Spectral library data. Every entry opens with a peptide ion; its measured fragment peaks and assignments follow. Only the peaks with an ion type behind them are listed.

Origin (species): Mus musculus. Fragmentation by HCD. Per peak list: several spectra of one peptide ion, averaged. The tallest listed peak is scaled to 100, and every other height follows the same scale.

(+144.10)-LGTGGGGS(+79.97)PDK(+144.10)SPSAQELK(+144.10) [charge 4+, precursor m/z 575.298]
• 101.071 ... 15 = imm. Q
• 102.055 ... 9 = imm. E
• 145.108 ... 30 = intact tag
• 157.097 ... 8 = SP-CO internal
• 167.081 ... 9 = SP-H2O internal
• 185.092 ... 8 = SP internal
• 200.103 ... 7 = AQ internal
• 258.193 ... 7 = b1
• 291.215 ... 100 = y1
• 322.198 ... 17 = y4-H2O 2+
• 398.253 ... 9 = b3-H2O
• 404.299 ... 84 = y2
• 473.285 ... 9 = b4
• 515.331 ... 28 = y3-H2O
• 530.307 ... 16 = b5
• 533.342 ... 45 = y3
• 587.327 ... 15 = b6
• 599.326 ... 18 = b11-H3PO4 2+
• 642.843 ... 35 = b12-H3PO4 2+
• 661.402 ... 9 = y4
• 682.823 ... 7 = b12-H2O 2+
• 713.370 ... 28 = b8-H3PO4
• 734.886 ... 15 = b14-H3PO4 2+
• 756.404 ... 8 = PDK(+144.10)SPS internal
• 770.404 ... 8 = b15-H3PO4 2+
• 925.450 ... 13 = b10-H3PO4
Confidence: 90%
Other candidates: (+144.10)-LGTGGGGSPDK(+144.10)S(+79.97)PSAQELK(+144.10), probability 10%

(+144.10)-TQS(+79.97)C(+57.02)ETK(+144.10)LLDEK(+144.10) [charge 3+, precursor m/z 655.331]
• 145.109 ... 18 = intact tag
• 218.162 ... 9 = a1
• 246.157 ... 9 = b1
• 291.215 ... 19 = y1
• 374.215 ... 4 = b2
• 402.247 ... 13 = y2-H2O
• 420.258 ... 41 = y2
• 443.237 ... 9 = b3-H3PO4
• 517.331 ... 4 = y6 2+
• 535.285 ... 12 = y3
• 553.282 ... 12 = b7-H3PO4 2+
• 567.854 ... 10 = y7 2+
• 609.823 ... 8 = b8-H3PO4 2+
• 622.672 ... 100 = precursor-H3PO4 3+
• 648.369 ... 12 = y4
• 666.363 ... 3 = b9-H3PO4 2+
• 712.391 ... 7 = y9 2+
• 723.880 ... 15 = b10-H3PO4 2+
• 732.313 ... 4 = b5-H3PO4
• 746.902 ... 11 = y10-H3PO4 2+
• 761.456 ... 9 = y5
• 810.929 ... 4 = y11-H3PO4 2+
Confidence: 99%

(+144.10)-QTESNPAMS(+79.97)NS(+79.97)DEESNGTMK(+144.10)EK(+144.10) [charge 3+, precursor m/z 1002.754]
• 145.108 ... 33 = intact tag
• 273.168 ... 33 = b1
• 291.215 ... 36 = y1
• 420.259 ... 13 = y2
• 491.287 ... 14 = y6 2+
• 503.258 ... 26 = b3
• 590.292 ... 18 = b4
• 591.822 ... 18 = y8 2+
• 656.346 ... 12 = y9 2+
• 686.325 ... 21 = b5-H2O
• 687.313 ... 14 = b5-NH3
• 692.453 ... 12 = y3
• 704.335 ... 100 = b5
• 711.858 ... 12 = y10-H2O 2+
• 720.865 ... 18 = y10 2+
• 778.386 ... 11 = y11 2+
• 801.388 ... 11 = b6
• 823.490 ... 12 = y4
• 872.427 ... 35 = b7
• 981.565 ... 15 = y6
• 1095.607 ... 10 = y7
• 1182.646 ... 18 = y8
Confidence: 95%